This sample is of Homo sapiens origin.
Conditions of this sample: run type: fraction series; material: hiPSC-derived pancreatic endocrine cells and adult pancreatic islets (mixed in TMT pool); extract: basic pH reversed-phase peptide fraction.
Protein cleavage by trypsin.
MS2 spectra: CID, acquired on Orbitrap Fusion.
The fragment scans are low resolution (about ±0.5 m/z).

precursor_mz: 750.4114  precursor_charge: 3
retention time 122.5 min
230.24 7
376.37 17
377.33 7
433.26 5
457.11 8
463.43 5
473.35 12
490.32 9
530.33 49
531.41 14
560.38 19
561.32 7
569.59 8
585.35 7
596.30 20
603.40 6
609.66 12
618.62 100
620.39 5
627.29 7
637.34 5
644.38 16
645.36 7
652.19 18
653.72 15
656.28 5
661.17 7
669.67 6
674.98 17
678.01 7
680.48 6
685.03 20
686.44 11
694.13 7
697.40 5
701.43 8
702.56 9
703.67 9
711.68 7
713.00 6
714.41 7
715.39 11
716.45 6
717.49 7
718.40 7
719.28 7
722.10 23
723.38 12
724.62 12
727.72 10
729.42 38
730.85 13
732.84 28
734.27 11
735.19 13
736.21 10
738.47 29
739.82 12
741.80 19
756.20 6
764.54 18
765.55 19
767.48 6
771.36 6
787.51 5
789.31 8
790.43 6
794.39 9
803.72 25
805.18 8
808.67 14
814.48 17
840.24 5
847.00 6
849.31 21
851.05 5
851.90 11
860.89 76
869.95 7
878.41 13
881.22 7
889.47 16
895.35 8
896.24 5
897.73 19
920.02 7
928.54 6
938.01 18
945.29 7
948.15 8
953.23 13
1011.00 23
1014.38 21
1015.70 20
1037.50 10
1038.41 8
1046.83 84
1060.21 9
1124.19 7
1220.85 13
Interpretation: (tmt)-TEFDRELDLGSLNPGK(tmt)
P(correct): 98%
Other contenders: none
Modified residues: a TMT 6/10/11-plex tag on the N-terminus and a TMT 6/10/11-plex tag on K16
Formula: C93[13C]8H163N23[15N]2O32
Cleavages seen: 10 of 15
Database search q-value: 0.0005
Taxon: Homo sapiens
Marked peaks:
376.37 y1
433.26 y2
530.33 y3
531.41 y3 isotope
618.62 b8(2+)
627.29 y4-17
644.38 y4
645.36 y4 isotope
674.98 b9(2+)
686.44 y11(2+)
703.67 b10(2+)
722.10 b4
764.54 y12(2+)
794.39 b12-18(2+)
803.72 b12(2+)
860.89 b13(2+)
878.41 b5
895.35 y14(2+)
1014.38 y8